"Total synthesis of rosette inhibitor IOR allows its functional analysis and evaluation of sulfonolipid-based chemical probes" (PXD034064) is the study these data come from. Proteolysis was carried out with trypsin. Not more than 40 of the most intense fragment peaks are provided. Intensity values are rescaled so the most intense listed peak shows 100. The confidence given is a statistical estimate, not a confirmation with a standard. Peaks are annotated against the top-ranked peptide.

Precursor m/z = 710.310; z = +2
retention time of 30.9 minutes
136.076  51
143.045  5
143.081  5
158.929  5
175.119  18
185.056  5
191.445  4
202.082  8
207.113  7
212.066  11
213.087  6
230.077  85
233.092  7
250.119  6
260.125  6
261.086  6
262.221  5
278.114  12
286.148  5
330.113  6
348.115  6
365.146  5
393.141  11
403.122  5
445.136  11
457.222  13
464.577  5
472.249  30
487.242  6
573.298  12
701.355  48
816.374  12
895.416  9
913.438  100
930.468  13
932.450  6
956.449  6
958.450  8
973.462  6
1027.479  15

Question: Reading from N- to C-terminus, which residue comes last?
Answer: Arginine (R)

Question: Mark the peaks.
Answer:
m/z 913.438: y9
m/z 230.077: b2
m/z 136.076: immonium Y
m/z 701.355: y7
m/z 472.249: y4
m/z 175.119: y1
m/z 1027.479: y10
m/z 457.222: y9^2
m/z 278.114: internal NY
m/z 573.298: y5
m/z 816.374: y8
m/z 393.141: b3
m/z 212.066: b2-18
m/z 895.416: y9-18
m/z 202.082: a2
m/z 250.119: internal NY-28
m/z 213.087: internal PD
m/z 365.146: a3
m/z 286.148: y2-18

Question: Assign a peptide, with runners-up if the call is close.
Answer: DNYNPDGATPAER [99%]

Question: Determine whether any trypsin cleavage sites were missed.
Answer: Missed sites: 0.

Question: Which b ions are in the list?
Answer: b2 and b3.

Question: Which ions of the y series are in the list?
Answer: y1, y4, y5, y7, y8, y9 and y10.

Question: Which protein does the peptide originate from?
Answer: leucine--tRNA ligase (PTSG_10153, F2UQG4, Salpingoeca rosetta), residues 880 to 892.